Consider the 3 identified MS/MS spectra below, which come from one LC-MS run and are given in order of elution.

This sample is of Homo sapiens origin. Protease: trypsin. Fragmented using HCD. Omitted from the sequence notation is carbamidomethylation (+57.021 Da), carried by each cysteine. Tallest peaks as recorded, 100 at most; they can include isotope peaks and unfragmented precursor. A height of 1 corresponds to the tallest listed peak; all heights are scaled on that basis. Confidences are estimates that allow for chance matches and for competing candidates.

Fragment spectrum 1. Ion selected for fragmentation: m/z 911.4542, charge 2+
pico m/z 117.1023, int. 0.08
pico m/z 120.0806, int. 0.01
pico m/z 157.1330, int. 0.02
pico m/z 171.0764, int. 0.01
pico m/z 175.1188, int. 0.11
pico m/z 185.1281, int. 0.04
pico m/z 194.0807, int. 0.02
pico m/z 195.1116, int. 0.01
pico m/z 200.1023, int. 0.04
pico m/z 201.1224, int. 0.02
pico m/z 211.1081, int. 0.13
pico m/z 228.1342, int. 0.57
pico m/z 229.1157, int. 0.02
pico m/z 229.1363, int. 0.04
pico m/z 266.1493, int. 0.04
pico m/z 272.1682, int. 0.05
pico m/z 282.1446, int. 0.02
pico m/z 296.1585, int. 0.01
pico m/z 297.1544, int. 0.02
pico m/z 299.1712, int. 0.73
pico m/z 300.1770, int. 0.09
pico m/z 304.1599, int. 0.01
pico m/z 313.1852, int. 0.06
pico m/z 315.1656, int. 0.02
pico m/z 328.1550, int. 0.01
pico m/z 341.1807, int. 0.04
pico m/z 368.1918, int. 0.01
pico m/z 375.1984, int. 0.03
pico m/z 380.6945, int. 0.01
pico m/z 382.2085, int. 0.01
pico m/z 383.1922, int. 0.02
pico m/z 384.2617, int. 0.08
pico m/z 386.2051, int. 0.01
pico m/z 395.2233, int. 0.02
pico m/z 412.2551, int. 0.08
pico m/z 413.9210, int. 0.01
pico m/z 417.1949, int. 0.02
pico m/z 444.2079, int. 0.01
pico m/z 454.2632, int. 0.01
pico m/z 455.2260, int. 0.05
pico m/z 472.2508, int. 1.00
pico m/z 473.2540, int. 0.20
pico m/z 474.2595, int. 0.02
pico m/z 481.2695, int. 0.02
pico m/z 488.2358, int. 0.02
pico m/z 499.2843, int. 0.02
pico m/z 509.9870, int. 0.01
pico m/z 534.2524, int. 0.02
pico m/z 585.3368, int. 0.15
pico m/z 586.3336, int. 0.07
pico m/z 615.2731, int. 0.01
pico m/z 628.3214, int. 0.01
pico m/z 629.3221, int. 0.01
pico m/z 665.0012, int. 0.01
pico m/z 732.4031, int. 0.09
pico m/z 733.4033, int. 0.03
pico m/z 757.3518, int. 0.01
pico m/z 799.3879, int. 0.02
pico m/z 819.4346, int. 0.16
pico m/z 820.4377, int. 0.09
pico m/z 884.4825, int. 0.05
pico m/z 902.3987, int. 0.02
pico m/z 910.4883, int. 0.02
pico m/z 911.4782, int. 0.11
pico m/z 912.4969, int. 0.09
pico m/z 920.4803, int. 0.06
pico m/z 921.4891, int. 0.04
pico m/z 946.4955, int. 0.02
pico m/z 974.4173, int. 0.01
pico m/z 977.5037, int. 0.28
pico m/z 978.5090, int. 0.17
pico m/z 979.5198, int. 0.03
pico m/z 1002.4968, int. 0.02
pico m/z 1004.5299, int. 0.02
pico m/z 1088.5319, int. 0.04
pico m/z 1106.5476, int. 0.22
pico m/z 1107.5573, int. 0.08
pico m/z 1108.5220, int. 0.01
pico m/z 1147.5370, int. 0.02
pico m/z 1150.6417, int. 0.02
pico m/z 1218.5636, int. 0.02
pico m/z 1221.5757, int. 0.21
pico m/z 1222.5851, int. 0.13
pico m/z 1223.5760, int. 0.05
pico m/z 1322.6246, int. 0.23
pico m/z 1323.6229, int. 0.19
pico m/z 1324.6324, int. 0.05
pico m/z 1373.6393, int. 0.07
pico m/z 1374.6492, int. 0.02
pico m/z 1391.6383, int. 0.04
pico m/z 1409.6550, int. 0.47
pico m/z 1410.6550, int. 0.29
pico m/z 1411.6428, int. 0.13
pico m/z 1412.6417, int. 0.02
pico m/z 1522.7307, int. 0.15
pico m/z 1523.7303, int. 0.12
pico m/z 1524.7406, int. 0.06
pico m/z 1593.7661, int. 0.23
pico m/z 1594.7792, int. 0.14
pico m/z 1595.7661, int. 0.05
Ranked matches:
1. VQALSTDEGTSFLPAER at M+1 90%
Protein's organism: Homo sapiens
Marked peaks:
m/z 175.1188: y1
m/z 304.1599: y2
m/z 375.1984: y3
m/z 472.2508: y4
m/z 585.3368: y5
m/z 732.4031: y6
m/z 819.4346: y7
m/z 920.4803: y8
m/z 977.5037: y9
m/z 1106.5476: y10
m/z 1221.5757: y11
m/z 1322.6246: y12
m/z 1409.6550: y13
m/z 1522.7307: y14
m/z 1593.7661: y15
m/z 228.1342: b2
m/z 299.1712: b3
m/z 412.2551: b4
m/z 499.2843: b5
m/z 455.2260: y4-NH3
m/z 1088.5319: y10-H2O
m/z 1391.6383: y13-H2O
m/z 211.1081: b2-NH3
m/z 282.1446: b3-NH3
m/z 1218.5636: b12-H2O
m/z 384.2617: a4
m/z 157.1330: internal AL-CO
m/z 185.1281: internal AL
m/z 200.1023: internal QA
m/z 201.1224: internal LS
m/z 313.1852: internal QAL
m/z 417.1949: internal LSTD
m/z 120.0806: immonium F
m/z 229.1363: b2 iso1
m/z 300.1770: b3 iso1
m/z 473.2540: y4 iso1
m/z 474.2595: y4 iso2
m/z 733.4033: y6 iso1
m/z 820.4377: y7 iso1
m/z 921.4891: y8 iso1
m/z 978.5090: y9 iso1
m/z 979.5198: y9 iso2
m/z 1107.5573: y10 iso1
m/z 1222.5851: y11 iso1
m/z 1323.6229: y12 iso1
m/z 1324.6324: y12 iso2
m/z 1410.6550: y13 iso1
m/z 1523.7303: y14 iso1
m/z 1524.7406: y14 iso2
m/z 1594.7792: y15 iso1

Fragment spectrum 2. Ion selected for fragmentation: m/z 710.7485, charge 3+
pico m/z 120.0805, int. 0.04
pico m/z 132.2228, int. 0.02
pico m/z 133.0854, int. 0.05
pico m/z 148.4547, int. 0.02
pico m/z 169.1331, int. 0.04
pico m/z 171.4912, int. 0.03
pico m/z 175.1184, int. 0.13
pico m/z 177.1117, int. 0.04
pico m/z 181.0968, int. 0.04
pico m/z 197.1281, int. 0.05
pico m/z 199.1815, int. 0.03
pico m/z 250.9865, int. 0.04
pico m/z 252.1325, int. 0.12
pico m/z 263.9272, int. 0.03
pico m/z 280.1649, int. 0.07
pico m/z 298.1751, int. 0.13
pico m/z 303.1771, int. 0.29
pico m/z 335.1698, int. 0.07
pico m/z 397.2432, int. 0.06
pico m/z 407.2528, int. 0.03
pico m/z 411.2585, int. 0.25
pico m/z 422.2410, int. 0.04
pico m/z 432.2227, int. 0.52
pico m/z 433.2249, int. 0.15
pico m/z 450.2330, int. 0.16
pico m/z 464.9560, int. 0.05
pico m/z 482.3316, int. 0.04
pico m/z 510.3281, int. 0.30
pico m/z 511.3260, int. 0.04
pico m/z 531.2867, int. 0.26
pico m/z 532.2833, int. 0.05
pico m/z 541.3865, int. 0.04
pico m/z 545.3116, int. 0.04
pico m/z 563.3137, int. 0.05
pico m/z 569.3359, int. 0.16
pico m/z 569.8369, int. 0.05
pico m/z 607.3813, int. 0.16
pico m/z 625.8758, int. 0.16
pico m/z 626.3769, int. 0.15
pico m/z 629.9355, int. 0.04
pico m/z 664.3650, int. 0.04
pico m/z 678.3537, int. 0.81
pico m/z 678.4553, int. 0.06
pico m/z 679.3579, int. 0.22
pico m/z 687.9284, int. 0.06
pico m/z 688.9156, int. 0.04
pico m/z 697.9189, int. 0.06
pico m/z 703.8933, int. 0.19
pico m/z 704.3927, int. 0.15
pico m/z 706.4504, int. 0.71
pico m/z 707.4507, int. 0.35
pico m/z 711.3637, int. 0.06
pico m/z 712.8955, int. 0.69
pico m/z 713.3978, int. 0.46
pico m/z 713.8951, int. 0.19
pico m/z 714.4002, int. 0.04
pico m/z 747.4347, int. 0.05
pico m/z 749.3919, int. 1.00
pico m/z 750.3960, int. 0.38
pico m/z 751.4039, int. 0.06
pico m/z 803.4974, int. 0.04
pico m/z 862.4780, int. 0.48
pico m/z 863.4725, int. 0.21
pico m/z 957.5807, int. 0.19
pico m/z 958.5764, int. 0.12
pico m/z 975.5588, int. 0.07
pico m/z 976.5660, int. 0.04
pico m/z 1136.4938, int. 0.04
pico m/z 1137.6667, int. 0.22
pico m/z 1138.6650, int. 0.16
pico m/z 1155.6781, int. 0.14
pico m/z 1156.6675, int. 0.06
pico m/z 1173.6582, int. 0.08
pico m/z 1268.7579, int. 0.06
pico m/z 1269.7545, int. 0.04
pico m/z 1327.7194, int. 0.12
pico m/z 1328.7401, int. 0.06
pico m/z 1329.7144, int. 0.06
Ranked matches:
1. VPSLLPVPPGPTLLAFVEQR 98%
Protein's organism: Homo sapiens
Marked peaks:
m/z 175.1184: y1
m/z 303.1771: y2
m/z 432.2227: y3
m/z 531.2867: y4
m/z 678.3537: y5
m/z 749.3919: y6
m/z 862.4780: y7
m/z 975.5588: y8
m/z 1173.6582: y10
m/z 1327.7194: y12
m/z 664.3650: y12^2+
m/z 712.8955: y13^2+
m/z 197.1281: b2
m/z 397.2432: b4
m/z 510.3281: b5
m/z 607.3813: b6
m/z 706.4504: b7
m/z 803.4974: b8
m/z 957.5807: b10
m/z 1155.6781: b12
m/z 1268.7579: b13
m/z 703.8933: y13-H2O^2+
m/z 1137.6667: b12-H2O
m/z 169.1331: a2
m/z 482.3316: a5
m/z 678.4553: a7
m/z 252.1325: internal PPG
m/z 280.1649: internal PSL-H2O
m/z 298.1751: internal PSL
m/z 411.2585: internal PSLL
m/z 450.2330: internal PPGPT
m/z 563.3137: internal PPGPTL
m/z 120.0805: immonium F
m/z 433.2249: y3 iso1
m/z 679.3579: y5 iso1
m/z 704.3927: y13-H2O^2+ iso1
m/z 707.4507: b7 iso1
m/z 713.3978: y13^2+ iso1
m/z 713.8951: y13^2+ iso2
m/z 714.4002: y13^2+ iso3
m/z 750.3960: y6 iso1
m/z 751.4039: y6 iso2
m/z 958.5764: b10 iso1
m/z 976.5660: y8 iso1
m/z 1138.6650: b12-H2O iso1
m/z 1269.7545: b13 iso1

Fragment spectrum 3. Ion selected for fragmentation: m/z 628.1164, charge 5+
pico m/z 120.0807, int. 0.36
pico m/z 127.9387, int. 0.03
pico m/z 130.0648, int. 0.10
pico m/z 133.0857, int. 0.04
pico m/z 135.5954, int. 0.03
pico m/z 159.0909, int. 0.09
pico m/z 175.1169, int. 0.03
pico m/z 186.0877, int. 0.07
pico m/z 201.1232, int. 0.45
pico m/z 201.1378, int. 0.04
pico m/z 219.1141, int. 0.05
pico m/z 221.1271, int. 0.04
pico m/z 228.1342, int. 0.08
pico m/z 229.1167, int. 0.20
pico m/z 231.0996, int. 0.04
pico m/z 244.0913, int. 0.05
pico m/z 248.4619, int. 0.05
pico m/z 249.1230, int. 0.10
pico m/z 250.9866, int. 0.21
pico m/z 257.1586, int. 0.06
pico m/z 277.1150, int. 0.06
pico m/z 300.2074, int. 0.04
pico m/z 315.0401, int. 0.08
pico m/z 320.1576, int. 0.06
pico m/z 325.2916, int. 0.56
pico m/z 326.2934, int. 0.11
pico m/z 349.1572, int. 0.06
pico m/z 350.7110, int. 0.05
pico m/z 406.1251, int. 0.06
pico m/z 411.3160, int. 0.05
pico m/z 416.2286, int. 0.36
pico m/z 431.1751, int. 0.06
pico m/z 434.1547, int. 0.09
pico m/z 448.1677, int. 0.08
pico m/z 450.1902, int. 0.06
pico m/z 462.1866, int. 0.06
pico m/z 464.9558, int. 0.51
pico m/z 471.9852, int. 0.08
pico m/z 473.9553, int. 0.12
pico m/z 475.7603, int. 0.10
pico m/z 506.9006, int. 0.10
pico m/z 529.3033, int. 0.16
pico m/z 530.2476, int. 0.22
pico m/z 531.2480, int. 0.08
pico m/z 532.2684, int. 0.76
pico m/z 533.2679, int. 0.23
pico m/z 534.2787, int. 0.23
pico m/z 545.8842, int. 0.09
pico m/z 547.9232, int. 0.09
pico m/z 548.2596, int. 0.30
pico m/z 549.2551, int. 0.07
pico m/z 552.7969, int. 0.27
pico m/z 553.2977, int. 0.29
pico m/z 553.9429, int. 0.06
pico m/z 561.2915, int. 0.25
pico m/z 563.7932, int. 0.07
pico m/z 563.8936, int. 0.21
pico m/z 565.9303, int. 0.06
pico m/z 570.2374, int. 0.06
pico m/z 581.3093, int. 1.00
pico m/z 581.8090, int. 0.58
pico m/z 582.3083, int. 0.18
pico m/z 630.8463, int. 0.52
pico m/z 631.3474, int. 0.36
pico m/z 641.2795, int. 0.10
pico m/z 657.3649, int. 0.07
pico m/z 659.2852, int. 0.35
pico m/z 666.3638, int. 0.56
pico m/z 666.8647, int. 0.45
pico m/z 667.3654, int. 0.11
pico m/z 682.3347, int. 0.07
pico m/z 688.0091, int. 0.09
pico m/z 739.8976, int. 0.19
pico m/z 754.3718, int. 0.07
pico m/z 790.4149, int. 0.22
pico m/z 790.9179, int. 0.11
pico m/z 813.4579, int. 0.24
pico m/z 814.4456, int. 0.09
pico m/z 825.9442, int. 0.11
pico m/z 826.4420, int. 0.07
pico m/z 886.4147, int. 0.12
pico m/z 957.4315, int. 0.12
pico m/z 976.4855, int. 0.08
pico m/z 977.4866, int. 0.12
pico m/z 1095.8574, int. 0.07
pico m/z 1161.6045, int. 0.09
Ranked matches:
1. DLTEEAIGGAVQDWATFAVGPGHGVQLPSGR at M+1 90%
Protein's organism: Homo sapiens
Marked peaks:
m/z 175.1169: y1
m/z 416.2286: y4
m/z 529.3033: y5
m/z 657.3649: y6
m/z 813.4579: y8
m/z 475.7603: y9^2+
m/z 552.7969: y11^2+
m/z 1161.6045: y12
m/z 581.3093: y12^2+
m/z 630.8463: y13^2+
m/z 666.3638: y14^2+
m/z 739.8976: y15^2+
m/z 790.4149: y16^2+
m/z 825.9442: y17^2+
m/z 976.4855: y19^2+
m/z 229.1167: b2
m/z 659.2852: b6
m/z 886.4147: b9
m/z 957.4315: b10
m/z 570.2374: b5-H2O
m/z 641.2795: b6-H2O
m/z 754.3718: b7-H2O
m/z 201.1232: a2
m/z 186.0877: internal GGA
m/z 219.1141: internal FA
m/z 221.1271: internal TF-CO
m/z 228.1342: internal VQ
m/z 244.0913: internal QD
m/z 249.1230: internal TF
m/z 320.1576: internal ATF
m/z 431.1751: internal TEEA
m/z 120.0807: immonium F
m/z 159.0909: immonium W
m/z 553.2977: y11^2+ iso1
m/z 581.8090: y12^2+ iso1
m/z 582.3083: y12^2+ iso2
m/z 631.3474: y13^2+ iso1
m/z 666.8647: y14^2+ iso1
m/z 667.3654: y14^2+ iso2
m/z 790.9179: y16^2+ iso1
m/z 826.4420: y17^2+ iso1